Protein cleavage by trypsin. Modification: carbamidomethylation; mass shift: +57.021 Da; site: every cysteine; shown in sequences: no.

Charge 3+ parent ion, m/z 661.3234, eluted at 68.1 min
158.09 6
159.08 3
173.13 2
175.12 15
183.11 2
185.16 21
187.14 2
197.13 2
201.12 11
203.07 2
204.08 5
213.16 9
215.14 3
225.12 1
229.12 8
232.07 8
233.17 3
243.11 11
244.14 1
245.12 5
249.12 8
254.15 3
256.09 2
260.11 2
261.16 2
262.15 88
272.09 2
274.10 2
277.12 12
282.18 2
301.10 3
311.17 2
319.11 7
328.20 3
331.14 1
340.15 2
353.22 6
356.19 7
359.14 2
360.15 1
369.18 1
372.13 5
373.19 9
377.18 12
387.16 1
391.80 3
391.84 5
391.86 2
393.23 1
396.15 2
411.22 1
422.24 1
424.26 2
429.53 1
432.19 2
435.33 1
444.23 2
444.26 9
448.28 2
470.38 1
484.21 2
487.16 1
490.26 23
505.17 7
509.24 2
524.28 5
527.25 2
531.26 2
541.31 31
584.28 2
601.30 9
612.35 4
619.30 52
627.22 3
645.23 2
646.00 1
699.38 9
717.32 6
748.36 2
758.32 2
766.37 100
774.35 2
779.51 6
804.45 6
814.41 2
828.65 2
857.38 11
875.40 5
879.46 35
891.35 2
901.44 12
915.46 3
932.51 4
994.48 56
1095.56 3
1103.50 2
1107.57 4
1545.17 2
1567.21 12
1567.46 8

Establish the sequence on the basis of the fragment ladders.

Given a precursor m/z of 661.3234 and a charge of 3+, the neutral mass equals 1980.948 Da.

The y ladder begins at 19.018 (water plus a proton) and is read from the C-terminus:
y1 175.12: +156.10 = R
y2 262.15: +87.03 = S
y3 377.18: +115.03 = D
y4 490.26: +113.08 = L/I
y5 619.30: +129.04 = E
y6 766.37: +147.07 = F
y7 879.46: +113.09 = L/I
y8 994.48: +115.02 = D
y9 1107.57: +113.09 = L/I
From the final y ion to the whole peptide (MH+): 874.39 = unidentified residues

b series (read from the N-terminus; start 1.007, a proton):
b2 213.16: +212.15 = a gap consistent with L/I + V
b3 373.19: +160.03 = C(+57.02)
b4 444.23: +71.04 = A
b5 531.26: +87.03 = S
b? 717.32: +186.06 = a gap consistent with W, or A + D, or E + G
b? 774.35: +57.03 = G
b? 875.40: +101.05 = T
b? 1103.50: +228.10 = a gap consistent with D + L/I, or E + V, or M + P, or N + N

From these steps alone: [212.15]CAS[186.06]GTLDLFELDSR. L = Leu or Ile.

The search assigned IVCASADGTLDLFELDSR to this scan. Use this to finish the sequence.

212.15 Da is IV, whose residues add up to 212.152.
186.06 Da is AD, whose residues add up to 186.064.
Total: 1980.946 Da calculated, 1980.948 Da from the precursor.

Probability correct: 0.99
Ions assigned: 175.12 y1, 262.15 y2, 377.18 y3, 490.26 y4, 619.30 y5, 766.37 y6, 879.46 y7, 994.48 y8, 1107.57 y9, 213.16 b2, 373.19 b3, 444.23 b4, 531.26 b5, 717.32 b7, 774.35 b8, 875.40 b9, 1103.50 b11, 158.09 y1-NH3, 244.14 y2-H2O, 245.12 y2-NH3, 360.15 y3-NH3, 601.30 y5-H2O, 748.36 y6-H2O, 584.28 b6-H2O, 857.38 b9-H2O, 185.16 a2, 159.08 AS internal, 187.14 TL-CO internal, 197.13 TL-H2O internal, 201.12 LD-CO internal, 203.07 DS internal, 204.08 CA-CO internal, 215.14 TL internal, 229.12 LD internal, 232.07 CA internal, 233.17 LF-CO internal, 249.12 FE-CO internal, 256.09 SAD-H2O internal, 260.11 VC internal, 261.16 LF internal, 274.10 SAD internal, 277.12 FE internal, 301.10 CAS-H2O internal, 319.11 CAS internal, 331.14 VCA internal
Probable second peptide in the scan: GANLIYFSLVSDSAPPTAR [z=3] - 243.11 b3, 356.19 b4, 444.26 y4, 541.31 y5, 612.35 y6, 699.38 y7, 901.44 y9